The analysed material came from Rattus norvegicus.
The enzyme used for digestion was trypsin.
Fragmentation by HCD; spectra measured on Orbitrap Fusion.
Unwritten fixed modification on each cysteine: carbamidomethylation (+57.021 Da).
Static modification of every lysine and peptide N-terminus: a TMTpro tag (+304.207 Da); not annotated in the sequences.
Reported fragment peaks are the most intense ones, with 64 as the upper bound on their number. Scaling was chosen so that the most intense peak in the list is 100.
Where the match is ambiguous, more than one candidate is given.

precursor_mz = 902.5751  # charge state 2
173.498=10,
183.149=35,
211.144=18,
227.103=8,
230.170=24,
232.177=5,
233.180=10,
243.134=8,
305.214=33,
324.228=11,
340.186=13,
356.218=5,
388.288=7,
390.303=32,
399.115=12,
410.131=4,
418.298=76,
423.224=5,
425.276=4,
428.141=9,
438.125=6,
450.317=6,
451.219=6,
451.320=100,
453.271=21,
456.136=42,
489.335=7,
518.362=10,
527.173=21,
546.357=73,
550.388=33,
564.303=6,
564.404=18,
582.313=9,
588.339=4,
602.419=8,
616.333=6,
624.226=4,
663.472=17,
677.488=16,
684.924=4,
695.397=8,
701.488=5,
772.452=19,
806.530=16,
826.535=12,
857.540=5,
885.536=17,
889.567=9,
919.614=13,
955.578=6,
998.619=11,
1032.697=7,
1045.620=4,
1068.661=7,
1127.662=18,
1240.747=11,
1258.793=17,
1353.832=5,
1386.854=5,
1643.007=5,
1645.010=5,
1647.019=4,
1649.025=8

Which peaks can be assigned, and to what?
m/z 227.10: internal PE
m/z 243.13: internal EI
m/z 305.21: tag ion
m/z 340.19: internal PEI
m/z 356.22: internal EIL
m/z 390.30: a1
m/z 418.30: b1
m/z 451.32: y1
m/z 453.27: internal PEIL
m/z 518.36: a2
m/z 546.36: b2
m/z 564.40: y2
m/z 582.31: internal PEILE
m/z 677.49: y3
m/z 684.92: y9-18^2
m/z 695.40: internal PEILEL
m/z 772.45: b4
m/z 806.53: y4
m/z 857.54: a5
m/z 885.54: b5
m/z 919.61: y5
m/z 998.62: b6
m/z 1032.70: y6
m/z 1127.66: b7
m/z 1240.75: b8
m/z 1258.79: y8
m/z 1353.83: b9
m/z 1386.85: y9

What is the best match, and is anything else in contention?
IQPEILELIK - firm

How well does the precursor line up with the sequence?
Calculated m/z 902.5756 implies an error of -0.6 ppm.

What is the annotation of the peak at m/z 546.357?
Ion b2 is the peak at m/z 546.357: the first 2 residues (IQ), charge 1+.